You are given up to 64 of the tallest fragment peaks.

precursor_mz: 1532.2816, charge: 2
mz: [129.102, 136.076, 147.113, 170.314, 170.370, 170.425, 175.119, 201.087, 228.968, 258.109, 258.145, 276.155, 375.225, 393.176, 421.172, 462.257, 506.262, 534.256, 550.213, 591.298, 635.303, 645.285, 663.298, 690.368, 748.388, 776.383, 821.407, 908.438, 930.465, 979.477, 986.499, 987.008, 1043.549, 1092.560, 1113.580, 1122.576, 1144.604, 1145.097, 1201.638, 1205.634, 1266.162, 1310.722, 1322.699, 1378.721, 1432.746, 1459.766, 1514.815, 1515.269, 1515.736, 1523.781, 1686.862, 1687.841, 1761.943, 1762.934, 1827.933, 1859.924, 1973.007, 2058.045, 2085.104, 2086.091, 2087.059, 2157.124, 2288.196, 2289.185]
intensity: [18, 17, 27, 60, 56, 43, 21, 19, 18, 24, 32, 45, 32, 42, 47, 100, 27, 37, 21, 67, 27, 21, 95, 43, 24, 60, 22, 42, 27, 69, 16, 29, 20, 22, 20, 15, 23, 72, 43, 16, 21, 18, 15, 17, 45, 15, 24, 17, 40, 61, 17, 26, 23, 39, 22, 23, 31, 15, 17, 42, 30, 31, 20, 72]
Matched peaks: 129.102 y1-H2O | 136.076 imm. Y | 147.113 y1 | 201.087 b2 | 258.109 b3 | 258.145 y2-H2O | 276.155 y2 | 375.225 y3 | 393.176 a4 | 421.172 b4 | 462.257 y4 | 506.262 a5 | 534.256 b5 | 591.298 y5 | 635.303 a6 | 645.285 b6-H2O | 663.298 b6 | 690.368 y6 | 748.388 a7 | 776.383 b7 | 821.407 y7 | 908.438 y8 | 979.477 y9 | 986.499 b18++ | 987.008 y18-NH3++ | 1043.549 y19-H2O++ | 1092.560 y10 | 1144.604 y21++ | 1523.781 precursor-NH3++ | 1761.943 y16 | 1762.934 y16 isotope | 2085.104 b19 | 2086.091 y19-H2O | 2087.059 y19-NH3 | 2288.196 y21
Peptide call: AEGYIEIPSNLDRVETALIASMVESVEK, 99%
PTMs: none | Chemical formula: C133H219N33O47S | Theoretical neutral mass: 3062.5482 Da | Mass error: +0.2 ppm | Intensity explained: 60% | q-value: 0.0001 | Precursor neutral mass: 3062.549 Da | Order not shown by the fragments: A1-E2, P8-D12, R13-L18

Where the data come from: Experimental condition: organism: Metallosphaera javensis; material: whole cells; treatment: none (host monoculture). Proteins were proteolysed with trypsin. MS/MS on Orbitrap Exploris 480, fragmentation by HCD.